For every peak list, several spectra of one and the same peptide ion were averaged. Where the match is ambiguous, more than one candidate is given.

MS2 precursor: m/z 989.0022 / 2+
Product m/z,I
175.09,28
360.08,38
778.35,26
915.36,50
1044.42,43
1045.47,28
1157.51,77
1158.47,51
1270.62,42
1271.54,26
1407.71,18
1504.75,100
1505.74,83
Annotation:
  175.09 y1+
  360.08 b4+
  778.35 y7+
  915.36 y8+
  1044.42 y9+
  1157.51 y10+
  1158.47 y10+ 13C
  1270.62 y11+
  1271.54 y11+ 13C
  1407.71 y12+
  1504.75 y13+
  1505.74 y13+ 13C
Peptide call: NSTGIPHILEHSVLC[Carbamidomethyl]GSR
Confidence: 0.99
Alternatives: nothing close
Modified residues: carbamidomethylation on C15
Molecular formula: C83H137N27O27S
Theoretical neutral mass: 1975.9898 Da
Explained intensity: 95%

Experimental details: Organism: Zea mays. For these spectra the fragmentation method was HCD. Low-resolution MS/MS; allow 0.5 m/z on fragment masses.